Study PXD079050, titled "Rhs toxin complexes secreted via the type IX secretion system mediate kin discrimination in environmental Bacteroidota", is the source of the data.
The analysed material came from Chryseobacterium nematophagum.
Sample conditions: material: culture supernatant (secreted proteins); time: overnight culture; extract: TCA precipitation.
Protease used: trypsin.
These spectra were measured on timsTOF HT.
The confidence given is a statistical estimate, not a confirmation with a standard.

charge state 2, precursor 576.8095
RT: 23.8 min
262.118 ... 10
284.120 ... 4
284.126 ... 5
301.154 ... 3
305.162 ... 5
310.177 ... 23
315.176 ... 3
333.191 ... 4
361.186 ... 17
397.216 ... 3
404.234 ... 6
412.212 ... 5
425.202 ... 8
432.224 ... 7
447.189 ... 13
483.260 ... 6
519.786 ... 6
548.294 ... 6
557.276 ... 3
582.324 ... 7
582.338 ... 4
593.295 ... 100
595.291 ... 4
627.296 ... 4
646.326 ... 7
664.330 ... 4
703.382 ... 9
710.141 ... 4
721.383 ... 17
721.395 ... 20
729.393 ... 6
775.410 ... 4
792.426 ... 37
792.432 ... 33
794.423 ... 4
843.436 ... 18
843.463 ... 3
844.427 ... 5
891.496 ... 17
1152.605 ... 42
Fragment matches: 310.177 [y2], 425.202 [y3], 593.295 [y5], 721.383 [y6], 792.426 [y7], 891.496 [y8], 519.786 [y9²⁺], 548.294 [y10²⁺], 262.118 [b3], 361.186 [b4], 432.224 [b5], 843.436 [b9], 703.382 [y6-H2O], 333.191 [a4], 1152.605 [precursor], 284.126 [PAD internal], 447.189 [PADY internal]
Best hit: GGFVAKPADYK, 99%
Error: +6.0 ppm
Share of listed intensity explained: 69%
Bonds covered: 8 of 10
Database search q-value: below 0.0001
Measured neutral mass: 1151.604 Da
Residues the ladder does not order: P7-A8, Y10-K11